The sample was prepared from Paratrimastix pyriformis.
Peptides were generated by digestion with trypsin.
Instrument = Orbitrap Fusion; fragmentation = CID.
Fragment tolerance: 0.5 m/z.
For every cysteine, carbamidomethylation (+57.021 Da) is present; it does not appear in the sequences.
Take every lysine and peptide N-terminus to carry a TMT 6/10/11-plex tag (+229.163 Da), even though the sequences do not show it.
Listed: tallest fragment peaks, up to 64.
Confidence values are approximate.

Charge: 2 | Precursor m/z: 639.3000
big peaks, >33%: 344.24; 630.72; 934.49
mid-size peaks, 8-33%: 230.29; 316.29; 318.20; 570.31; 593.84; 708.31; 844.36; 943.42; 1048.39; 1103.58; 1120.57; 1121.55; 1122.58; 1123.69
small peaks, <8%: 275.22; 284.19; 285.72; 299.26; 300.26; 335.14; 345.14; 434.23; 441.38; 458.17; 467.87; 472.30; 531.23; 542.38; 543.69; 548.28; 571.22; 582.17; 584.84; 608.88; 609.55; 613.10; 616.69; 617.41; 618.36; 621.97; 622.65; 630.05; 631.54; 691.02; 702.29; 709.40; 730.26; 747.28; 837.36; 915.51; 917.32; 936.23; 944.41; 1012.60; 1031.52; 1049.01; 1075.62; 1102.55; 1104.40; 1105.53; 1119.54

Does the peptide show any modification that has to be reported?
No, none.

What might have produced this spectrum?
NPECNVCR
How sure: 99%

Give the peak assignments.
316.29 -> a1; 318.20 -> y2-NH3; 335.14 -> y2; 344.24 -> b1; 434.23 -> y3; 467.87 -> y7 2+; 531.23 -> y4-NH3; 542.38 -> a3; 548.28 -> y4; 570.31 -> b3; 571.22 -> b3 iso1; 630.72 -> parent-H2O 2+; 708.31 -> y5; 709.40 -> y5 iso1; 730.26 -> b4; 837.36 -> y6; 844.36 -> b5; 915.51 -> a6; 917.32 -> y7-NH3; 934.49 -> y7; 943.42 -> b6; 944.41 -> b6 iso1; 1103.58 -> b7; 1104.40 -> b7 iso1

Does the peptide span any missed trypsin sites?
Zero missed sites.